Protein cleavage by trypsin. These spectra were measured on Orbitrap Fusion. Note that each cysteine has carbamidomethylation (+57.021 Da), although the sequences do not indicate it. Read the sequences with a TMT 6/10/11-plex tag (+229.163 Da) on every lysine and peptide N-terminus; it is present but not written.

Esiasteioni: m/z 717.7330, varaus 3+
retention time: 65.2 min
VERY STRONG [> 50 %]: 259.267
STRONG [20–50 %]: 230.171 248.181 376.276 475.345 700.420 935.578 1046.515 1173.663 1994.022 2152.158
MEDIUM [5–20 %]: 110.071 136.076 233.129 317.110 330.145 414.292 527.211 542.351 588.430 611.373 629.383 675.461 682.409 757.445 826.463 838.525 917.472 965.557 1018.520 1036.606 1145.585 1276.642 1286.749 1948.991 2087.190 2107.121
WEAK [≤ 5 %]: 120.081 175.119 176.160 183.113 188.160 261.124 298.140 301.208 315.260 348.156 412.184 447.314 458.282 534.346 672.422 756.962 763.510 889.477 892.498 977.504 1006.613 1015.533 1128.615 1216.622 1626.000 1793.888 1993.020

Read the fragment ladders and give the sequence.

The precursor at m/z 717.7330, charge 3+, has a neutral mass of 2150.177 Da.

y series, C-terminal residue first, counted from water plus a proton (19.018):
y1 376.276: +357.258 = K(+229.16)
y2 475.345: +99.069 = V
y3 588.430: +113.085 = L/I
y4 675.461: +87.031 = S
y5 838.525: +163.064 = Y
y6 935.578: +97.053 = P
y7 1006.613: +71.035 = A
Step from the last y ion to MH+: 1144.57 = a stretch that the mass alone does not identify

b ions in order from the N-terminus, measured from a proton (1.007):
b1 301.208: +300.201 = A with the terminal +229.16
b2 414.292: +113.084 = L/I
b3 542.351: +128.059 = Q
b4 629.383: +87.032 = S
b5 700.420: +71.037 = A
b6 757.445: +57.025 = G
b7 917.472: +160.027 = C(+57.02)
b8 1046.515: +129.043 = E
b9 1145.585: +99.070 = V
b10 1216.622: +71.037 = A

For the matched peptide, AIQSAGCEVAPYSIVK, the calculated mass is 2150.181 Da. These steps cannot tell L from I.

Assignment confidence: firm
Peak identities: 136.076 is imm. Y | 230.171 is tag ion | 301.208 is b1 | 330.145 is internal PYS-H2O | 348.156 is internal PYS | 376.276 is y1 | 414.292 is b2 | 475.345 is y2 | 542.351 is b3 | 588.430 is y3 | 611.373 is b4-H2O | 629.383 is b4 | 672.422 is a5 | 675.461 is y4 | 682.409 is b5-H2O | 700.420 is b5 | 757.445 is b6 | 838.525 is y5 | 889.477 is a7 | 917.472 is b7 | 935.578 is y6 | 1006.613 is y7 | 1018.520 is a8 | 1046.515 is b8 | 1145.585 is b9 | 1216.622 is b10